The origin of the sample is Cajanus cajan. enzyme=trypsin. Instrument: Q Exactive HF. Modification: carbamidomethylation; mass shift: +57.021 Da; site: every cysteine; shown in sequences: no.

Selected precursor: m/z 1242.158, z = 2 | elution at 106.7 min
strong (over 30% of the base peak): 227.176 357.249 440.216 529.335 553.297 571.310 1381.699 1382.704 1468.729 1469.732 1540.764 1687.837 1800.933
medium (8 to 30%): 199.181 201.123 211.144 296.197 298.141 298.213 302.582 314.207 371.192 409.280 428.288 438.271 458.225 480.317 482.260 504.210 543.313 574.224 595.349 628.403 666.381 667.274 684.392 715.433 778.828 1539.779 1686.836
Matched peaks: y3 at 357.249, y4 at 428.288, y5 at 529.335, y6 at 628.403, y7 at 715.433, y12 at 1381.699, y13 at 1468.729, y14 at 1539.779, y15 at 1686.836, b2 at 227.176, b3 at 298.213, b6 at 571.310, b7 at 684.392, b6-H2O at 553.297, b7-H2O at 666.381, a2 at 199.181, a6 at 543.313, internal SI at 201.123, internal PL at 211.144, internal SIL-H2O at 296.197, internal SIL at 314.207, internal LAAD at 371.192, internal PEYN at 504.210, internal PEYNY at 667.274, y13 isotope at 1469.732
Proposed sequence: ILAADSILFASPEYNYSVTAPLK
Confidence: high, 99%
Modifications: none
Theoretical neutral mass: 2482.2995 Da
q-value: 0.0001
From protein: NAD(P)H dehydrogenase (quinone) (KK1_015216, A0A151SY91)
Location: 79-101
Observed mass: 2482.301 Da